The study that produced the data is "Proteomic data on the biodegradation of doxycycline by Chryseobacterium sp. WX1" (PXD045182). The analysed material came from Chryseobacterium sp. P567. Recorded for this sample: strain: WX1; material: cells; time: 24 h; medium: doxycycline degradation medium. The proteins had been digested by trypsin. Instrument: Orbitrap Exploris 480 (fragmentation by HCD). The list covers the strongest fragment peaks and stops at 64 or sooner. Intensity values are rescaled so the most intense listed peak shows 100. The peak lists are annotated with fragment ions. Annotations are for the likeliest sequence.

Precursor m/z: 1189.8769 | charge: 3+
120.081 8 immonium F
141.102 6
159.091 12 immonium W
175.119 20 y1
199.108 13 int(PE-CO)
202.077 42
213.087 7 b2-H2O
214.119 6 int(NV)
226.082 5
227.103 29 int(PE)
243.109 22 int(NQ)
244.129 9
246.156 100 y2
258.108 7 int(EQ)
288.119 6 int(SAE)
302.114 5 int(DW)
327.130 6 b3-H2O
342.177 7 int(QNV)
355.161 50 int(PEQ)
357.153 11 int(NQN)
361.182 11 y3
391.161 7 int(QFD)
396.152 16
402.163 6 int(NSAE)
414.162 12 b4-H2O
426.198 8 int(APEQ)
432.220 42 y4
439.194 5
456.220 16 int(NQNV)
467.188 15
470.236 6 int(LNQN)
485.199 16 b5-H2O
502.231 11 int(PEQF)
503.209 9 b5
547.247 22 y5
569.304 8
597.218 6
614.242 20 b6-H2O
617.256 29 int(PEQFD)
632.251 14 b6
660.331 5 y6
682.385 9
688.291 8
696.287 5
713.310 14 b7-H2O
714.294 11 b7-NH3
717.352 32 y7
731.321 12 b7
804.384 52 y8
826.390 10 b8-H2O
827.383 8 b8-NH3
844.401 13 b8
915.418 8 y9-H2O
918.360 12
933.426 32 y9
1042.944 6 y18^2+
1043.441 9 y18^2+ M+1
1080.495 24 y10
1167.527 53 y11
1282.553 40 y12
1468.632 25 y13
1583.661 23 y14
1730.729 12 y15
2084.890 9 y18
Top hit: ETNSAEVLLNQNVAPEQFDWDSFESGLDADAR [0.99]
PTMs: none; Molecular formula: C153H227N41O58; Calculated mass: 3566.6074 Da; Precursor error: +0.4 ppm; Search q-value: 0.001